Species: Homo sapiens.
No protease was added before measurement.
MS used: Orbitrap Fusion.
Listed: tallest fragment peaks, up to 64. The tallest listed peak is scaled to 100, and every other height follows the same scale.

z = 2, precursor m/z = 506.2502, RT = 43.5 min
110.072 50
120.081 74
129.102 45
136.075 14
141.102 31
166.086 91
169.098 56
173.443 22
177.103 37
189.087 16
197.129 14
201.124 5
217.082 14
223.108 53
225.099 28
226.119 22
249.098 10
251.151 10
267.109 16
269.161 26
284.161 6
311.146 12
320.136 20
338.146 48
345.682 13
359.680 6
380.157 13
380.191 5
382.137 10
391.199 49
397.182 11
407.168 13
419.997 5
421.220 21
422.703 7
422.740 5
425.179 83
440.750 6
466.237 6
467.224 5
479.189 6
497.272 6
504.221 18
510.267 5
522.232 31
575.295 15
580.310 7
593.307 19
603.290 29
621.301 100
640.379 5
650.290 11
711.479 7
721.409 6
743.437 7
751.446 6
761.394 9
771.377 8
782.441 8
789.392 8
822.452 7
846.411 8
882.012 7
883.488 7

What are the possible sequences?
AEHSPVPAGF
Certainty: very strong, 99%

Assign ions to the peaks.
166.086	y1+ +F
223.108	y2+ +G
391.199	y4+ +PA
338.146	b3+ +AEH
425.179	b4+ +S
522.232	b5+ +P
621.301	b6+ +V
359.680	b7++ +P
789.392	b8+ +A
846.411	b9+ +G
320.136	b3-H2O+
407.168	b4-H2O+
504.221	b5-H2O+
603.290	b6-H2O+
771.377	b8-H2O+
397.182	a4+
593.307	a6+
761.394	a8+
141.102	int(PA-CO)
169.098	int(PA)
197.129	int(PV)
225.099	int(HS)
226.119	int(PAG)
249.098	int(EH-H2O)
267.109	int(EH)
284.161	int(SPV)
421.220	int(HSPV)
110.072	imm(H)
120.081	imm(F)

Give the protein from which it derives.
BRCA1-associated protein (BRAP, Q7Z569), residues 13 to 22.

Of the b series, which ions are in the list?
b3, b4, b5, b6, b7, b8 and b9.

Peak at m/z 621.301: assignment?
The ion at m/z 621.301 is b6+, corresponding to the first 6 residues (AEHSPV), charge 1+.

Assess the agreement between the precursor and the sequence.
By calculation the m/z is 506.2483, which means an error of +3.7 ppm.